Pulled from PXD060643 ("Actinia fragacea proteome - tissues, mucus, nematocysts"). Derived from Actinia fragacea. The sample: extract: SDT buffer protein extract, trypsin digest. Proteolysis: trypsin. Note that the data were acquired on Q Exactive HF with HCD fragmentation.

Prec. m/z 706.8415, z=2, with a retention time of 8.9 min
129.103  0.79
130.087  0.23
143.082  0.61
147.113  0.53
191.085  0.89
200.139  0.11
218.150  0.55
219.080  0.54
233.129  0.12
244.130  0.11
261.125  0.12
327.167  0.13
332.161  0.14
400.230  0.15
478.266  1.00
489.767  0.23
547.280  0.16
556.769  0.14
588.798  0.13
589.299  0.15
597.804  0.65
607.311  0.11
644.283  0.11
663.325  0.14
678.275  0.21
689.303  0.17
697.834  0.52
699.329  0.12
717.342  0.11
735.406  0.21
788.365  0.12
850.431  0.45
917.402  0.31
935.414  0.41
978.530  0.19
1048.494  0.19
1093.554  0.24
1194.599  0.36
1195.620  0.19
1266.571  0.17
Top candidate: SMTDKDKEPYAK
Reliability: 99%
Chemical formula: C60H97N15O22S; Calculated monoisotopic mass: 1411.6653 Da; Bond coverage: 10 of 11; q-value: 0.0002; Protein: High mobility group protein B1-like isoform X1 (LOC116287348, A0A6P8HBL0); Position in protein: 184-195; Neutral mass: 1411.668 Da; Residues whose order the peaks leave open: P9-Y10
Peak labels: [(478.27, "y4"), (191.09, "a2"), (129.10, "y1-H2O"), (597.80, "y10^2"), (218.15, "y2"), (219.08, "b2"), (147.11, "y1"), (697.83, "precursor-H2O^2"), (850.43, "y7"), (935.41, "b8"), (1194.60, "y10"), (917.40, "b8-H2O"), (1093.55, "y9"), (130.09, "y1-NH3"), (489.77, "y8^2"), (735.41, "y6"), (678.28, "b6"), (978.53, "y8"), (1266.57, "b11"), (547.28, "y9^2"), (589.30, "y5-H2O"), (332.16, "int(PYA)"), (663.33, "y11^2"), (588.80, "y10-H2O^2"), (788.37, "b7-H2O"), (261.13, "int(PY)"), (233.13, "int(PY-CO)"), (607.31, "y5"), (200.14, "y2-H2O"), (244.13, "int(DK)")]